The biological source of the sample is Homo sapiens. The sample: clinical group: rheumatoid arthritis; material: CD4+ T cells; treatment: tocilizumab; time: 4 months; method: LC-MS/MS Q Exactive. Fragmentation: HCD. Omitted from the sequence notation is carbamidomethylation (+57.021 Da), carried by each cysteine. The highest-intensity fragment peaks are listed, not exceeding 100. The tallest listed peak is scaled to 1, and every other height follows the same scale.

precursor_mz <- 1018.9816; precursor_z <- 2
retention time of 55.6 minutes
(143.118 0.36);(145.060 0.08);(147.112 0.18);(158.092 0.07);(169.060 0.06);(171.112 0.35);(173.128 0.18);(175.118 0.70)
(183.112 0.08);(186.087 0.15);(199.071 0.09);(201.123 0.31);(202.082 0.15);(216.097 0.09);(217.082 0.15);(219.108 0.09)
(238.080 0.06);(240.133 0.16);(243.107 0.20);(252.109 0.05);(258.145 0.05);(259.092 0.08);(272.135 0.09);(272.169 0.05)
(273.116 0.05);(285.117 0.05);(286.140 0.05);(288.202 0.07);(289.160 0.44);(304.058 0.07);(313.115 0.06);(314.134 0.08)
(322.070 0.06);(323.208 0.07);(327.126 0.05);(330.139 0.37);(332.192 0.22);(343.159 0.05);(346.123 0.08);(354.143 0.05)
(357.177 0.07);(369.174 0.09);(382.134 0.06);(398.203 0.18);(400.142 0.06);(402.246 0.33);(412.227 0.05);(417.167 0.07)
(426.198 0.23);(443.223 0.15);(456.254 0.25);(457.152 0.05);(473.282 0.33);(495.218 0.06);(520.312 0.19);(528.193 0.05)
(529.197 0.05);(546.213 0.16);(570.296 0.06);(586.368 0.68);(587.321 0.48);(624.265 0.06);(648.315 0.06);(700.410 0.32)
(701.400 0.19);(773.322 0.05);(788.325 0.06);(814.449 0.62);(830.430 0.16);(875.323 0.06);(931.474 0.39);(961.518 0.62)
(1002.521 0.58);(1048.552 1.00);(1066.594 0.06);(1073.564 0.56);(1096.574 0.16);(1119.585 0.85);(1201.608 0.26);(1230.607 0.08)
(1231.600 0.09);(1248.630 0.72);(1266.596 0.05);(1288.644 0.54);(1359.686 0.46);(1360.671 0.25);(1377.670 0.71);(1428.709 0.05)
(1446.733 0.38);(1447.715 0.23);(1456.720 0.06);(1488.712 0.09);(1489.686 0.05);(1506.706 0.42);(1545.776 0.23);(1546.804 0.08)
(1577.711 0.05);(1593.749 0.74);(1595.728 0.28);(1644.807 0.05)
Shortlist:
- LSGGQSEEEASFNLNAINR as its M+1 isotope [90%]
Modifications: none
Theoretical neutral mass: 2034.9607 Da
Intensity explained: 56%
Bonds covered: 16 of 18
From protein: Fructose-bisphosphate aldolase C (ALDOC, P09972)
Residues: 271-289
Organism: Homo sapiens
Residues the ladder does not order: L1-S2, G4-Q5
Fragment matches: internal-SG at 145.060 | y1-NH3 at 158.092 | a2 at 173.128 | y1 at 175.118 | b2-H2O at 183.112 | internal-GQ at 186.087 | internal-SE-H2O at 199.071 | b2 at 201.123 | internal-SGG at 202.082 | internal-QS at 216.097 | internal-SE at 217.082 | b3-H2O at 240.133 | internal-GGQ at 243.107 | b3 at 258.145 | internal-EE at 259.092 | y2-NH3 at 272.135 | internal-GQS at 273.116 | y2 at 289.160 | internal-SGGQ at 330.139 | internal-SEE at 346.123 | y3 at 402.246 | b5-NH3 at 426.198 | b5 at 443.223 | y4-NH3 at 456.254 | y4 at 473.282 | y5-NH3 at 570.296 | y5 at 587.321 | y6 at 700.410 | y7 at 814.449 | y8 at 961.518 | y9 at 1048.552 | y10 at 1119.585 | y11-H2O at 1230.607 | y11-NH3 at 1231.600 | y11 at 1248.630 | y12 at 1377.670 | y13-H2O at 1488.712 | y13-NH3 at 1489.686 | y13 at 1506.706 | y14 at 1593.749